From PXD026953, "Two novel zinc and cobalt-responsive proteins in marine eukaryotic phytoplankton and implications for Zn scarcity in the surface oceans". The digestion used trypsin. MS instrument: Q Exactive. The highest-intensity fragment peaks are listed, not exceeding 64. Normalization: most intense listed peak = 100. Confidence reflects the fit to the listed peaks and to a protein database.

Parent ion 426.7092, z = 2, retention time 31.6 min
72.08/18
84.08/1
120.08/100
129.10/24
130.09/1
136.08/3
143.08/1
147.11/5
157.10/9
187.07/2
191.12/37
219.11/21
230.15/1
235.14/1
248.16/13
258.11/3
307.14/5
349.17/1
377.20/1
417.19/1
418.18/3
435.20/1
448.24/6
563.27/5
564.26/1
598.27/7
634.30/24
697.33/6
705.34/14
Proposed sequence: FAADAETK (firm)
Modifications: none
Monoisotopic mass: 851.4025 Da
Precursor mass error: +1.6 ppm
Intensity explained: 82%
Neutral mass: 851.404 Da
Order not shown by the fragments: none
Ions assigned: 84.08 -> immonium K-NH3, 120.08 -> immonium F, 129.10 -> y1-H2O, 130.09 -> y1-NH3, 143.08 -> int(AA), 147.11 -> y1, 187.07 -> int(AD), 191.12 -> a2, 219.11 -> b2, 230.15 -> y2-H2O, 248.16 -> y2, 258.11 -> int(AAD), 377.20 -> y3, 448.24 -> y4, 563.27 -> y5, 634.30 -> y6, 705.34 -> y7